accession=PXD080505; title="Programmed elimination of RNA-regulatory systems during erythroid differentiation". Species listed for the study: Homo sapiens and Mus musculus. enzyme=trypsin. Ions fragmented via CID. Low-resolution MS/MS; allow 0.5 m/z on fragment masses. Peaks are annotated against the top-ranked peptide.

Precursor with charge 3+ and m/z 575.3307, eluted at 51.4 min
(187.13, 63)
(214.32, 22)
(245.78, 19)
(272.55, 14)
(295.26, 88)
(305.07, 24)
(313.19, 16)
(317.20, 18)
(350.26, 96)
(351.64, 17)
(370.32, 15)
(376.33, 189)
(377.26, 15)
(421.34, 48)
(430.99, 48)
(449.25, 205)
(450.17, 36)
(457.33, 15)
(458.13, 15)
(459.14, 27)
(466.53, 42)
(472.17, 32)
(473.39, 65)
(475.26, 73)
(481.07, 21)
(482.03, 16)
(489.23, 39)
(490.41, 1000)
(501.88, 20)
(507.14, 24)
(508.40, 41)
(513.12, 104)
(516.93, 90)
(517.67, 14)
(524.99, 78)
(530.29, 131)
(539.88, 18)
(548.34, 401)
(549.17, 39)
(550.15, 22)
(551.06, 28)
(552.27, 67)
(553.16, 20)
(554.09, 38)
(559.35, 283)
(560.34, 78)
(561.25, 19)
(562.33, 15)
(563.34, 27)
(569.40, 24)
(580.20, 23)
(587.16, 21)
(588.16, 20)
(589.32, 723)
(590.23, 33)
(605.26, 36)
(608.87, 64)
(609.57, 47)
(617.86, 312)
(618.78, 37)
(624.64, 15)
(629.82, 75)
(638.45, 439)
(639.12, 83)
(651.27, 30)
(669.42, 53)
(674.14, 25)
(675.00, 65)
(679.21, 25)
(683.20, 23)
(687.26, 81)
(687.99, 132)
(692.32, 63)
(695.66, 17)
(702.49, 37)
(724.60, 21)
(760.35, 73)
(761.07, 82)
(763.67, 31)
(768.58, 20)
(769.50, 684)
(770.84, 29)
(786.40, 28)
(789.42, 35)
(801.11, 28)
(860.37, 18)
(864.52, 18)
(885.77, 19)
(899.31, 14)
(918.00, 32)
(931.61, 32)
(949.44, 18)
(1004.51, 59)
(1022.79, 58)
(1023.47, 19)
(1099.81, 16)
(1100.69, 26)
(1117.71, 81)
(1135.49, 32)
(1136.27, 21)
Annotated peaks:
376.33,y1
490.41,y2
589.32,y3
295.26,y3^2
702.49,y4
516.93,y8^2
638.45,y11^2
687.99,y12^2
769.50,y13^2
187.13,b2
350.26,b3
449.25,b4
548.34,b5
692.32,b7
864.52,b9
617.86,b13^2
530.29,b5-H2O
1004.51,b11-H2O
1117.71,b12-H2O
559.35,b12-H2O^2
377.26,y1 M+1
450.17,b4 M+1
549.17,b5 M+1
590.23,y3 M+1
Sequences that fit:
1. SVYVVGSATASLVNK[TMT6plex], high, 99%
Mods: a TMT 6/10/11-plex tag on K15
Elemental formula: C74[13C]4H131N18[15N]O24
Precursor mass error: -0.9 ppm
Matched intensity: 67%
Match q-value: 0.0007
Protein match: Uroporphyrinogen-III synthase (Uros, P51163)
Organism: Mus musculus
Measured neutral mass: 1722.970 Da